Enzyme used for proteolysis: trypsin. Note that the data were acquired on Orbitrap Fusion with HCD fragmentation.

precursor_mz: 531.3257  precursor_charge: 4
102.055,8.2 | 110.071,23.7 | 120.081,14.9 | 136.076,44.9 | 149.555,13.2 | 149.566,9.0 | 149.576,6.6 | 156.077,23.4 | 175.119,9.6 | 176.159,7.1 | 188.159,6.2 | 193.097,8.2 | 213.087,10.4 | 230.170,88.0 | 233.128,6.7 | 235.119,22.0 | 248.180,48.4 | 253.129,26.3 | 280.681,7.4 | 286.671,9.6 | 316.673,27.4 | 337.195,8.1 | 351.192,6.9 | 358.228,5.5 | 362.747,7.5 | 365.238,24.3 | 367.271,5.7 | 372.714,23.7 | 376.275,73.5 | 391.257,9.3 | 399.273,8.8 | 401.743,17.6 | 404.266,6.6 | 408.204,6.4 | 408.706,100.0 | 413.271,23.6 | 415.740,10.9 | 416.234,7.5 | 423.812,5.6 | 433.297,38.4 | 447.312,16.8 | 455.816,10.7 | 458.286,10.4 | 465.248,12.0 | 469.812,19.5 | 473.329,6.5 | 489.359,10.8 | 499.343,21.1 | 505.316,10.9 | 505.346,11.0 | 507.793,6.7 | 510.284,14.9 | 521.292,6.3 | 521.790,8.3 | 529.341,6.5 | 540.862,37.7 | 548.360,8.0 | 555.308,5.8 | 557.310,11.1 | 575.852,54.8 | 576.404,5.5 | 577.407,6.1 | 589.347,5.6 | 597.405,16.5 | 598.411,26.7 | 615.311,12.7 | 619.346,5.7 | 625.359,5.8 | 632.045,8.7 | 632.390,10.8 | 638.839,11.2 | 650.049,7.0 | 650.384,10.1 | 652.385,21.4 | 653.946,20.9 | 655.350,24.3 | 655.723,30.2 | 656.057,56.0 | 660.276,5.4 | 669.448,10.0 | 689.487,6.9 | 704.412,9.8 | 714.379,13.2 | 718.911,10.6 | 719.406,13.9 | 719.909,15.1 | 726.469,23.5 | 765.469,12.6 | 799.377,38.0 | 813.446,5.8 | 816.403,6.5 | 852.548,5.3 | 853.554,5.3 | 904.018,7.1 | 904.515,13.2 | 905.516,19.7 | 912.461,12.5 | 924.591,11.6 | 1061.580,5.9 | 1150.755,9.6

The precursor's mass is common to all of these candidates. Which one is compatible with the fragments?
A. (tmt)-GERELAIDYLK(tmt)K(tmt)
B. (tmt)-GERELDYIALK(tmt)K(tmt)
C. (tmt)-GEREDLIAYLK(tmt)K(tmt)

C
Matched b and y ions by option: 10 for A, 9 for B and 16 for C.

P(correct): 0.99
Labelled peaks: y_1 at 376.275, y_2++ at 367.271, y_3++ at 423.812, y_4++ at 505.346, y_5++ at 540.862, y_6++ at 597.405, y_7++ at 653.946, b_2 at 416.234, b_3++ at 286.671, b_4++ at 351.192, b_5 at 816.403, b_5++ at 408.706, b_6++ at 465.248, b_7++ at 521.790, b_8++ at 557.310, b_9++ at 638.839, b_3-NH3 at 555.308, b_5-NH3 at 799.377, b_6-NH3 at 912.461, immonium E at 102.055, immonium Y at 136.076, intact tag at 230.170